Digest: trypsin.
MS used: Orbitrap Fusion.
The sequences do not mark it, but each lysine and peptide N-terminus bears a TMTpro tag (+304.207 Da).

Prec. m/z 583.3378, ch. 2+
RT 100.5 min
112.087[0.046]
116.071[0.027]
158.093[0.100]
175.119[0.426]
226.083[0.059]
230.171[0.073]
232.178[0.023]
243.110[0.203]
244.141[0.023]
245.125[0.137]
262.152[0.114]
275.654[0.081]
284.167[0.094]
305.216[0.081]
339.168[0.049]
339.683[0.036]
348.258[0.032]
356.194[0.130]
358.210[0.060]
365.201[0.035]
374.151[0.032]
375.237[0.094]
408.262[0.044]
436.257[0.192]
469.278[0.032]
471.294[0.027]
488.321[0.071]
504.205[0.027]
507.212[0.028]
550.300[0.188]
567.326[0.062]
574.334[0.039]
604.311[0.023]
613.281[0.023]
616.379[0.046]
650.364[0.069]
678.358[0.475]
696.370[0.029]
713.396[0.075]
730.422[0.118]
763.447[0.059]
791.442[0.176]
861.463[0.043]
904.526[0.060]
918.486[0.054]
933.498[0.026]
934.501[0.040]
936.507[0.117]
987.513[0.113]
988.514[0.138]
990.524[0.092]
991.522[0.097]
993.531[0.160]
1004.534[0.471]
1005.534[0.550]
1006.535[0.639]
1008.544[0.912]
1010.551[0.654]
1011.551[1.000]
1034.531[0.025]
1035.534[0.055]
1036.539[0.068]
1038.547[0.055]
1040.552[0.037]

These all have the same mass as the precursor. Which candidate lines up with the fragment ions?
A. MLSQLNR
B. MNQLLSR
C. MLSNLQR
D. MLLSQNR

B.

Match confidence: 0.99
Marked peaks: b3 (678.358) | y1 (175.119) | b1 (436.257) | b2 (550.300) | b4 (791.442) | y2-NH3 (245.125) | internal NQL (356.194) | y6 (730.422) | y2 (262.152) | y1-NH3 (158.093) | y3 (375.237) | cleaved tag (305.216) | y6-NH3 (713.396) | y4 (488.321) | a3 (650.364) | b5 (904.526) | y3-NH3 (358.210) | a4 (763.447) | Imm-R-NH3 (112.087) | y5 (616.379) | a1 (408.262) | precursor-H2O++ (574.334) | internal NQLL (469.278) | y4-NH3 (471.294) | y2-H2O (244.141)